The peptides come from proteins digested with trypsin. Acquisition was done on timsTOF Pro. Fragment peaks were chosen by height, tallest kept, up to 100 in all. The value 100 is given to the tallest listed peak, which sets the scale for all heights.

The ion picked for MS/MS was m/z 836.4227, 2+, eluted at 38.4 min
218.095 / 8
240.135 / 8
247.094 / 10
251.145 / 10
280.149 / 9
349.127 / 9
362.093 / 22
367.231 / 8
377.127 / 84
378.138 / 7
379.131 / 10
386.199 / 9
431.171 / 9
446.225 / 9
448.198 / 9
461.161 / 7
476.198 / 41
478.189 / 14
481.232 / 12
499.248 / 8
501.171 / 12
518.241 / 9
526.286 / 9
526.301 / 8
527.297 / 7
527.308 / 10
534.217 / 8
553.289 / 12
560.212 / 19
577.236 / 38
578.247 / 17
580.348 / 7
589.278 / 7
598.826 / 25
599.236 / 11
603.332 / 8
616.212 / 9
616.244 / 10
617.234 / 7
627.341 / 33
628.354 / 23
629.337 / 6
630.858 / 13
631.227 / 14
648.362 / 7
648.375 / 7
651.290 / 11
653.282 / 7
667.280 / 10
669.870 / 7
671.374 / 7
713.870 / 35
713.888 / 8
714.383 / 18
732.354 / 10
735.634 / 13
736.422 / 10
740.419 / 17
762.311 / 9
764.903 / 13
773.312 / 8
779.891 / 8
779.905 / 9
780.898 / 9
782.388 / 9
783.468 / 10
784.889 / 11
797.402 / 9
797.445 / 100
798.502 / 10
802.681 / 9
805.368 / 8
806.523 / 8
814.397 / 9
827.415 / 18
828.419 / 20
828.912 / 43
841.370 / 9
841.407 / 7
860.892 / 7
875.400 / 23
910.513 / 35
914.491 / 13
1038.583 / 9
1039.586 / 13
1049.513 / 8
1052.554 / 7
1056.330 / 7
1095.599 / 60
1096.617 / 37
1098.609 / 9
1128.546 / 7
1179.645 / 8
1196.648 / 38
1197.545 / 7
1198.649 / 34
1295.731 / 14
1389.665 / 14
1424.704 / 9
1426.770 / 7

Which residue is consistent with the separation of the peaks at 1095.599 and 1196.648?
Spacing 101.049 -> threonine (T), residue mass 101.048.

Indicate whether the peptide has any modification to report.
No, none to report.

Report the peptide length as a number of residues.
Its length is 15 residues.

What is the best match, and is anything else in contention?
NMMVTGQLGLTEIHK - very high

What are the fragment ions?
a2 218.095 | a3 349.127 | b3 377.127 | int(VTGQ) 386.199 | a4 448.198 | b4 476.198 | int(TEIH) 481.232 | y4 526.301 | b5-17 560.212 | b5 577.236 | y11^2+ 598.826 | b6-18 616.244 | b6-17 617.234 | y5 627.341 | y12^2+ 648.375 | y13^2+ 713.888 | y6 740.419 | b7 762.311 | y7 797.445 | prec-18^2+ 827.415 | b8 875.400 | y8 910.513 | y9 1038.583 | y10 1095.599 | b11-18 1128.546 | y11-17 1179.645 | y11 1196.648 | y12 1295.731 | y13 1426.770

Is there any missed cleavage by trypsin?
It has none.

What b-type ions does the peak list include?
b3, b4, b5, b7 and b8.

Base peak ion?
m/z 797.445 = y7; the last 7 residues (GLTEIHK), charge 1+.

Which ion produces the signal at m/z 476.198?
The ion at m/z 476.198 is b4, corresponding to the first 4 residues (NMMV), charge 1+.